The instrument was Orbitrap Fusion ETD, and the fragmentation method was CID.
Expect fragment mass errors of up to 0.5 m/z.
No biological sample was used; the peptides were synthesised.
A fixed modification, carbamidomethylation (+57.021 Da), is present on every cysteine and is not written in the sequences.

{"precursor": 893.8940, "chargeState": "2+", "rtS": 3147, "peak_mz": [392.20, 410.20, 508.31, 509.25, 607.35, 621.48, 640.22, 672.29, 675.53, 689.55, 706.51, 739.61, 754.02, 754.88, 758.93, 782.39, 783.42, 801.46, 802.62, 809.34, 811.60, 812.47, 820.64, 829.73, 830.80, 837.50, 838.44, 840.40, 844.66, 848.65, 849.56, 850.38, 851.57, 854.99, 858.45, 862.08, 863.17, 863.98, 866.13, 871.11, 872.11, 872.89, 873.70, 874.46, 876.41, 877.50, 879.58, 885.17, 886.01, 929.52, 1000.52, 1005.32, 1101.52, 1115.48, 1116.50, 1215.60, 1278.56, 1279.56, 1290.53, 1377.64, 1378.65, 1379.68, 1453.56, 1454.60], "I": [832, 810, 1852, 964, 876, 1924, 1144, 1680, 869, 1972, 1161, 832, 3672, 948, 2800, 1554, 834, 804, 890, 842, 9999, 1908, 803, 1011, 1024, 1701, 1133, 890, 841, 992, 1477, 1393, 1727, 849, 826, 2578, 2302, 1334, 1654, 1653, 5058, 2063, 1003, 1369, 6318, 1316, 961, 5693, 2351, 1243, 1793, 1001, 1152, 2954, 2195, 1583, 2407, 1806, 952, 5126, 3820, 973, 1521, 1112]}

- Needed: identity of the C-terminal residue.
  F = phenylalanine.

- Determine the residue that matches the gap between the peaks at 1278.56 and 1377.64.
  Spacing 99.08 -> valine (V), residue mass 99.07.

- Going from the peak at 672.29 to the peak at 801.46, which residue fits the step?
  Gap: 129.17 | Match: glutamate (E) | Residue mass: 129.04

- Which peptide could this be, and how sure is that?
  WFYERFGEYVEDF
Probability correct: 0.99

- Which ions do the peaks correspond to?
  410.20  y(3)
672.29  y(5)
754.02  b(11)++
782.39  b(5)
783.42  b(5) M+1
801.46  y(6)
811.60  b(12)++
858.45  y(7)
885.17  p-H2O++
929.52  b(6)
1005.32  y(8)
1115.48  b(8)
1116.50  b(8) M+1
1278.56  b(9)
1279.56  b(9) M+1
1290.53  y(10)
1377.64  b(10)
1378.65  b(10) M+1
1453.56  y(11)
1454.60  y(11) M+1

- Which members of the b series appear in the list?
  b5, b6, b8, b9, b10, b11 and b12.

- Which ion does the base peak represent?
  At m/z 811.60: b(12)++, corresponding to the first 12 residues (WFYERFGEYVED), charge 2+.

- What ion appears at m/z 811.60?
  The ion b(12)++ accounts for m/z 811.60: the first 12 residues (WFYERFGEYVED), charge 2+.